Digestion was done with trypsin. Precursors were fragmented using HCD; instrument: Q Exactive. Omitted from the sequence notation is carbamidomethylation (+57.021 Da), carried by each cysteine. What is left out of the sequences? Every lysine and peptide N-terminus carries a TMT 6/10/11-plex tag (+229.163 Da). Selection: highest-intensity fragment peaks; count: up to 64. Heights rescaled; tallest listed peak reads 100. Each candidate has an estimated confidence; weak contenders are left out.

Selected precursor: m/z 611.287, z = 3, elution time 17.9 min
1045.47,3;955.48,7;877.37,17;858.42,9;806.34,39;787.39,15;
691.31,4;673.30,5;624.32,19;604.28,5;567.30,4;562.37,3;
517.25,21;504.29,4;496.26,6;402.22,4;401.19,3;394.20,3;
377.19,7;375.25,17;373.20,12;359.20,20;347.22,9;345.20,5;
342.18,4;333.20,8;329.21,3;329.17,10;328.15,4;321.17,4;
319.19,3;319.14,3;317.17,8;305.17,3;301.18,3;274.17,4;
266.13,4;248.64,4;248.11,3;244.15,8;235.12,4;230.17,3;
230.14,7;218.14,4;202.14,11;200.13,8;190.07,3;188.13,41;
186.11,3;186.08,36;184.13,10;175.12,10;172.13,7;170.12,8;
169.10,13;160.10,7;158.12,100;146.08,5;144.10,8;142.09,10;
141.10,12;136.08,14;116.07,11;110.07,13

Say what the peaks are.
y1 (175.12) | y3 (359.20) | y4 (496.26) | y4++ (248.64) | y5 (567.30) | y6 (624.32) | y7 (787.39) | y7++ (394.20) | y8 (858.42) | y9 (955.48) | b1 (345.20) | b2 (402.22) | b3 (517.25) | b4 (604.28) | b5 (691.31) | b6 (806.34) | b7 (877.37) | b9 (1045.47) | y3-NH3 (342.18) | b5-H2O (673.30) | GAH internal (266.13) | immonium H (110.07) | immonium Y (136.08) | whole tag (230.17)

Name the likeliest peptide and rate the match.
N[+0.9840]GDSSDAPAYGAHPSR
P(correct): 99%

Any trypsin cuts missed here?
None.

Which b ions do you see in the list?
b1, b2, b3, b4, b5, b6, b7 and b9.